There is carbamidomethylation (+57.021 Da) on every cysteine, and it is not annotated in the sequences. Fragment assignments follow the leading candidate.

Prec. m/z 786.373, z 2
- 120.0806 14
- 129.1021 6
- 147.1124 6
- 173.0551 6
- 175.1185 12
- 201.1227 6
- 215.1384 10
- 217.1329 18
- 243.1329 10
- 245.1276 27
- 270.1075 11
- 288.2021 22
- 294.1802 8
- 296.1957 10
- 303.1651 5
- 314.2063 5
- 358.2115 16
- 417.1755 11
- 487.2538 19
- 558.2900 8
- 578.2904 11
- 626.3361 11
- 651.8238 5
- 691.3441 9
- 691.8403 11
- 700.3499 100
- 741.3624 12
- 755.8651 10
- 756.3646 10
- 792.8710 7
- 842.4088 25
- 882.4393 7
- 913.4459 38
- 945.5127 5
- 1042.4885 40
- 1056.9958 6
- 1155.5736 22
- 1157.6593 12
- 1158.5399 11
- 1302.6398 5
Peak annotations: 120.0806 = Imm-F | 173.0551 = b1 | 175.1185 = y1 | 215.1384 = int(LE-28) | 217.1329 = int(PF-28) | 243.1329 = int(LE) | 245.1276 = int(PF) | 270.1075 = b2 | 288.2021 = y2 | 358.2115 = int(PFL) | 417.1755 = b3 | 487.2538 = int(PFLE) | 558.2900 = int(PFLEA) | 578.2904 = y10^2 | 626.3361 = y5 | 651.8238 = y11^2 | 691.3441 = y12-18^2 | 691.8403 = y12-17^2 | 700.3499 = y12^2 | 741.3624 = y6 | 842.4088 = y7 | 913.4459 = y8 | 1042.4885 = y9 | 1155.5736 = y10 | 1302.6398 = y11
Ranking:
1. [+43.0058]-EPFLEATDNSHLR (99%)
Monoisotopic mass: 1570.7376 Da
Bond coverage: 10 of 12
Source protein: Squalene monooxygenase (SQLE, Q14534)
Species: Homo sapiens
Stretches of unproven order: N9-H11

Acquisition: Origin (species): Homo sapiens. Sample details: material: cell line; strain: 59M. Proteolysis: trypsin. Precursor fragmentation: HCD.